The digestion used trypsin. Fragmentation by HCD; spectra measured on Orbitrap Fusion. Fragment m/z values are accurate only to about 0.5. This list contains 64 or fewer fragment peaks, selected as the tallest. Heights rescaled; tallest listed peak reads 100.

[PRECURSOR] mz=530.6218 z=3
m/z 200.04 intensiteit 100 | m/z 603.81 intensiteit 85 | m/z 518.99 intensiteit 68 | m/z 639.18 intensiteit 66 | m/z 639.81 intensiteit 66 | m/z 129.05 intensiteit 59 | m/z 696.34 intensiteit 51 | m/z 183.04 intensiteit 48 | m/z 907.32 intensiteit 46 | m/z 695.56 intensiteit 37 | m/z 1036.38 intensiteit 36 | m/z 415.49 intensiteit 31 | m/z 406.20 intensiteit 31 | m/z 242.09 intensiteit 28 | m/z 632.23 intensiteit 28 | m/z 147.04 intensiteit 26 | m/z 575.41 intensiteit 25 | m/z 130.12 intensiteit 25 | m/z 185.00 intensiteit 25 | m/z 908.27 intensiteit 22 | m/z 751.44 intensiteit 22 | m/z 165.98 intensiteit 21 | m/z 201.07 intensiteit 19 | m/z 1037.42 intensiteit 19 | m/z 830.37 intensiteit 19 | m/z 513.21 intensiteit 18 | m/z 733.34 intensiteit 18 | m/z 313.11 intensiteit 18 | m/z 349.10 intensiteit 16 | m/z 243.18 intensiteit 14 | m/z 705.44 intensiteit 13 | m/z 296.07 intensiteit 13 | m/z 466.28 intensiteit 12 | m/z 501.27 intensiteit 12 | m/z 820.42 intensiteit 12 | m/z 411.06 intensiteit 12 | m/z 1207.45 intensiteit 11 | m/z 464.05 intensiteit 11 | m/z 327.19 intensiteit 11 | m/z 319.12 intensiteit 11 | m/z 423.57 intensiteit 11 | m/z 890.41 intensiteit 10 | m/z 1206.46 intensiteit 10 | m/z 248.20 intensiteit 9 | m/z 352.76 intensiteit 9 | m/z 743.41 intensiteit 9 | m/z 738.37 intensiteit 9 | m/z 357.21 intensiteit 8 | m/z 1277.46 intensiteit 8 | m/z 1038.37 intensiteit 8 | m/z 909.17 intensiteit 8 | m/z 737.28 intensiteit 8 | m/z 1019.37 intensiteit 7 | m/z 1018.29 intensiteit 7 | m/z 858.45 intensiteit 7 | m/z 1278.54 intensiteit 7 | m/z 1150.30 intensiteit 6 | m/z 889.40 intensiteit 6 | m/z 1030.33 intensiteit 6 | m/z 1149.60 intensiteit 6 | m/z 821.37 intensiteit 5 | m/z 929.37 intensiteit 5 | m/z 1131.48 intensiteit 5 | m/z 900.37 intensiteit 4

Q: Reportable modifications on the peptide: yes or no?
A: No, none to report.

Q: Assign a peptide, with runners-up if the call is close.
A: AQIAGLESSLRDTTK [0.99]

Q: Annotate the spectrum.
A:
129.05  y1-18
147.04  y1
183.04  b2-17
200.04  b2
248.20  y2
296.07  b3-17
313.11  b3
349.10  y3
411.06  y7(2+)
464.05  y4
518.99  y9(2+)
575.41  y10(2+)
603.81  y11(2+)
639.18  y12(2+)
696.34  y13(2+)
733.34  y6
820.42  y7
821.37  y7 M+1
889.40  y8-18
890.41  y8-17
907.32  y8
908.27  y8 M+1
1018.29  y9-18
1019.37  y9-17
1036.38  y9
1037.42  y9 M+1
1131.48  y10-18
1149.60  y10
1206.46  y11
1277.46  y12
1278.54  y12 M+1

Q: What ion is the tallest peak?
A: m/z 200.04 is due to b2, that is, the first 2 residues (AQ), charge 1+.

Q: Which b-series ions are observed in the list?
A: b2 and b3.